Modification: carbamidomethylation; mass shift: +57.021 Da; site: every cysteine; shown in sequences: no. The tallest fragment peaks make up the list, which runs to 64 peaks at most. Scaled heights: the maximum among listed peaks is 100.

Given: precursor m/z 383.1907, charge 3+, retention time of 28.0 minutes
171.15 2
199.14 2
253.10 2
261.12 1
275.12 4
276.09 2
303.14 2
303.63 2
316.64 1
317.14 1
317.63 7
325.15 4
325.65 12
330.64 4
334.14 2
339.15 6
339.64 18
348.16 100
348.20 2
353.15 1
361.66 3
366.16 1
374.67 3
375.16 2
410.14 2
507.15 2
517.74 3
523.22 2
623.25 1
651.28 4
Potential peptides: {"IDREELCGR": "low", "IDREEICGR": "very low"}
Leucine and isoleucine cannot be told apart here.
Observed mass: 1146.550 Da
Fragment matches under the best match: 517.74 is y8^2

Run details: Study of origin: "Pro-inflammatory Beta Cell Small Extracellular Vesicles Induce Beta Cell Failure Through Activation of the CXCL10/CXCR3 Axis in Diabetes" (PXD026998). The sample under study is from Mus musculus. The sample: strain: MIN6; material: small extracellular vesicles from beta cells. Digestion of the proteins employed trypsin. Measured on Orbitrap Fusion Lumos (HCD).